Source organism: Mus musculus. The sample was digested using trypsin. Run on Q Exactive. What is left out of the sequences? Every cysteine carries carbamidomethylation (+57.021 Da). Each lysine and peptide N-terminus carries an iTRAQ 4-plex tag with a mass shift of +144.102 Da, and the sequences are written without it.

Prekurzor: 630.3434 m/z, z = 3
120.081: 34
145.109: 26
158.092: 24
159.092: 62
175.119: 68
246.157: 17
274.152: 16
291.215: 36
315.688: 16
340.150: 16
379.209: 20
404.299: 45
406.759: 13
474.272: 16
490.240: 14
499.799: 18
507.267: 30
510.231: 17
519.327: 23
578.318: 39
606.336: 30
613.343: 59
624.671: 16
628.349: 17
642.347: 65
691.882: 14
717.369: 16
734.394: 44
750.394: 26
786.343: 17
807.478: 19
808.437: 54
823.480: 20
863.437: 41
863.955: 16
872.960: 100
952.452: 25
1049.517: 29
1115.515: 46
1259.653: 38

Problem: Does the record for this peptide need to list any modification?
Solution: None.

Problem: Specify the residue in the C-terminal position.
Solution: R, arginine.

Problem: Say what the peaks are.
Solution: 175.119 y1, 642.347 b9^2+, 159.092 imm. W, 613.343 b4-17, 808.437 y13^2+, 734.394 y6, 863.437 y7, 578.318 b8^2+, 1259.653 y10, 120.081 imm. F, 507.267 y4, 606.336 y5, 1049.517 y8, 145.109 whole tag, 158.092 y1-17, 823.480 b6-17, 379.209 y3, 246.157 a1, 315.688 b4^2+, 624.671 parent-17^3+, 474.272 b3, 274.152 b1, 717.369 y6-17, 490.240 y4-17, 691.882 b10^2+

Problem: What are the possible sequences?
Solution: ESLRPLWEQVQGFR (confidence 0.99)

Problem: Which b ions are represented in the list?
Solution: b1, b3, b4, b8, b9 and b10.

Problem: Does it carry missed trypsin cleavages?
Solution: Zero.